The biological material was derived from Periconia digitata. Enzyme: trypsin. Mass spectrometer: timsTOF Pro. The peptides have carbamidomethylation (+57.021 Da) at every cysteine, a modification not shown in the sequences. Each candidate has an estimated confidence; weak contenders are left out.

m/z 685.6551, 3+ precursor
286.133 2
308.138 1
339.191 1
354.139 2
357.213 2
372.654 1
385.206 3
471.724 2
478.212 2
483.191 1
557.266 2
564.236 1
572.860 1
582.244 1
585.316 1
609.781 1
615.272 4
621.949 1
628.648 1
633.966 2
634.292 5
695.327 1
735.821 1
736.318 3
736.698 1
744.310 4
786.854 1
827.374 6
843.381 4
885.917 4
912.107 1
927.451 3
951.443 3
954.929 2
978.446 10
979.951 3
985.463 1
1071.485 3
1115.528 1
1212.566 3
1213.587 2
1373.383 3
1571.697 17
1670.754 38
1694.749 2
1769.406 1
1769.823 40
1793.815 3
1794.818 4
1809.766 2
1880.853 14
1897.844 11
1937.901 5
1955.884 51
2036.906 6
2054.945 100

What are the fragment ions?
y4 at 478.212, y5 +H at 615.272, y5 2+ at 308.138, y6 +E at 744.310, y6 2+ at 372.654, y7 +V at 843.381, y8 2+ +V at 471.724, y9 +E at 1071.485, y10 2+ +F at 609.781, y12 2+ +DH at 735.821, y13 +T at 1571.697, y14 +V at 1670.754, y15 +V at 1769.823, y17 +GE at 1955.884, y17 2+ at 978.446, b3 +VGE at 286.133, b4 +V at 385.206, b6 +VT at 585.316, b10 2+ at 557.266, b11 +V at 1212.566, b16 at 1793.815, b17 2+ +D at 954.929, y14-NH3 2+ at 827.374, y16-H2O at 1880.853, y17-H2O at 1937.901, a4 at 357.213, precursor at 2054.945, internal-TDH at 354.139, b16 isotope at 1794.818

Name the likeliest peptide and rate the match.
VGEVVTDHFEVVEHTDDK
Confidence: firm, 99%
Also possible: -

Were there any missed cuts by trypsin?
Count: 0.

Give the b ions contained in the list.
b3, b4, b6, b10, b11, b16 and b17.